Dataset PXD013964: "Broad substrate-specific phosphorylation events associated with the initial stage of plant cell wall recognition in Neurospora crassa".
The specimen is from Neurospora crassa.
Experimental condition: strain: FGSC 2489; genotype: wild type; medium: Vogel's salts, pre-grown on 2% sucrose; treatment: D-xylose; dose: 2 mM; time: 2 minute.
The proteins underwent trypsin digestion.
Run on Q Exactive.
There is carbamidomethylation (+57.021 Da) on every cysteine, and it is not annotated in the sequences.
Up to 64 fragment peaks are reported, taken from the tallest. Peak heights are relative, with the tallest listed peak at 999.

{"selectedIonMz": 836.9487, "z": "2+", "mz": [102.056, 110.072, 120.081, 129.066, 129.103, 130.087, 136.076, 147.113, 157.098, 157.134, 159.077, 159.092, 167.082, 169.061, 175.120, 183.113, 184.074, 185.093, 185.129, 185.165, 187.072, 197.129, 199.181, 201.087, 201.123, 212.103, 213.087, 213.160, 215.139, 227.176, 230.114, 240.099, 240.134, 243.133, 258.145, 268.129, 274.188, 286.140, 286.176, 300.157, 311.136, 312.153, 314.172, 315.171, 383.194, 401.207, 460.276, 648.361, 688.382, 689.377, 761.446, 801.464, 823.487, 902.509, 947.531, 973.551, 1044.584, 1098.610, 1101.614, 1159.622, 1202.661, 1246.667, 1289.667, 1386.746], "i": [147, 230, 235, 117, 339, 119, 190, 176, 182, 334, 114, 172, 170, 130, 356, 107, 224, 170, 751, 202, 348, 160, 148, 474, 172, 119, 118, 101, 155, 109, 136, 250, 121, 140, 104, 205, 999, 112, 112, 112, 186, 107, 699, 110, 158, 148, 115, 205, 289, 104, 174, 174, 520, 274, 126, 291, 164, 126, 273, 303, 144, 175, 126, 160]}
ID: IAEISPDSVLSTAIEK (prob. 90%)
Molecular formula: C73H125N17O27; Mass error: -6.1 ppm; Cleavages seen: 9 of 15; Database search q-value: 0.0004; From protein: Nucleoporin NUP188 (NCU00199, Q7RXM6); Protein positions: 1166-1181; Taxon: Neurospora crassa; Observed mass: 1671.883 Da; Order taken from the database: I1-A2, P6-D7, S8-V9, S11-T12, A13-E15
Fragment assignments:
| m/z | ion |
|---|---|
| 147.113 | y1 |
| 460.276 | y4 |
| 648.361 | y6 |
| 761.446 | y7 |
| 947.531 | y9 |
| 1159.622 | y11 |
| 1246.667 | y12 |
| 185.129 | b2 |
| 314.172 | b3 |
| 129.103 | y1-H2O |
| 130.087 | y1-NH3 |
| 258.145 | y2-H2O |
| 157.134 | a2 |
| 286.176 | a3 |
| 401.207 | int AEIS |
| 102.056 | immonium E |
Likely interfering peptide: EGVPSTGAATIWIDVR (2+), giving y1 175.120, b2 187.072, y2 274.188, b3 286.140, b4 383.194, y5 688.382, y6 801.464, y7 902.509, y8 973.551, y9 1044.584, y10 1101.614, y11 1202.661, y13 1386.746